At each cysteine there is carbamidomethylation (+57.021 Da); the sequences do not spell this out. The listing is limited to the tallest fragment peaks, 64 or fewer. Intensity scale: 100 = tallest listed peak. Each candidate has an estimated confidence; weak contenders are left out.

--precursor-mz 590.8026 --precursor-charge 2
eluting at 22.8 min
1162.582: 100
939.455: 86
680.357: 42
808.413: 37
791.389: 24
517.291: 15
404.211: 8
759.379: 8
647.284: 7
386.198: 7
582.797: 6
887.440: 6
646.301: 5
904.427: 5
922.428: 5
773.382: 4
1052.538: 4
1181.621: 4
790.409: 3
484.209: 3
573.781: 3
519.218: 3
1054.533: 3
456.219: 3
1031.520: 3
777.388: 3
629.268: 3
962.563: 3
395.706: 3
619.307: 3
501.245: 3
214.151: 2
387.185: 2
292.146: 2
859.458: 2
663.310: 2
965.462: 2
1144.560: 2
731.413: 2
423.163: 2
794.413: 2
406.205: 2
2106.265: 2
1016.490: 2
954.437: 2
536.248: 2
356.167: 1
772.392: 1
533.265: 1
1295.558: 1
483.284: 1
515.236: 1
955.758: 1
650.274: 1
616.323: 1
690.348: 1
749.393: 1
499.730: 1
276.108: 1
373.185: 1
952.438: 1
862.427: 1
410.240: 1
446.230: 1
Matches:
* QIMQYLQEK (0.99)
Modified residues: none
Mass error: -4.4 ppm
Share of listed intensity explained: 60%
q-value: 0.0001
Fragment annotation: a2 214.15 | b3 373.19 | y3-H2O 386.20 | y3-NH3 387.19 | y6-H2O^2 395.71 | y3 404.21 | MQY internal 423.16 | b4 501.25 | y4 517.29 | QYLQ internal 533.27 | IMQY internal 536.25 | b5-H2O 646.30 | b5-NH3 647.28 | y5 680.36 | a6 749.39 | b6-H2O 759.38 | b6 777.39 | y6-H2O 790.41 | y6-NH3 791.39 | y6 808.41 | b7-H2O 887.44 | y7-NH3 922.43 | y7 939.46 | b8-H2O 1016.49 | y8 1052.54

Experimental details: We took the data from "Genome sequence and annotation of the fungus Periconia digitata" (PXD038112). Sample: Periconia digitata. Experimental condition: strain: Y3 (CNCM I-4278); material: mycelium. Cleavage enzyme: trypsin. Spectra were acquired on timsTOF Pro.